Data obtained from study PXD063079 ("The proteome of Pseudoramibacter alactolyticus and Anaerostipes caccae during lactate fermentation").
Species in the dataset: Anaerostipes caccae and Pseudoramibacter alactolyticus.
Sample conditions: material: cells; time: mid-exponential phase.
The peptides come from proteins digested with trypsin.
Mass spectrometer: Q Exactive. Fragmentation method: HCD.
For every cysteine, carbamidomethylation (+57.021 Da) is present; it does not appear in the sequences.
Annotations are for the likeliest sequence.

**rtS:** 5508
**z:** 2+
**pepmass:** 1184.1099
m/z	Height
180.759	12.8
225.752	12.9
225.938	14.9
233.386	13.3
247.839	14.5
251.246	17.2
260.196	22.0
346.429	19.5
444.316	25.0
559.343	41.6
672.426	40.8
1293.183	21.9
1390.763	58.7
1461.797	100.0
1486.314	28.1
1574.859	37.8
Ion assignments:
m/z 260.196: y2 +IK
m/z 444.316: y4 +AI
m/z 559.343: y5 +D
m/z 672.426: y6 +I
m/z 1390.763: y12
m/z 1461.797: y13 +A
m/z 1574.859: y14 +L
Call: ASFTEEQLADNFQTLIDAIIK
Reliability: 90%
Modifications: none
Elemental formula: C106H167N25O36
Mass error: +2.0 ppm
Bond coverage: 7 of 20
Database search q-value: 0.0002
Source protein: Large ribosomal subunit protein uL1 (rplA, B0MHB1)
Location: 186-206
Organism: Anaerostipes caccae
Measured neutral mass: 2366.205 Da
Order taken from the database: A1-Q7, D10-L15, A18-I19, I20-K21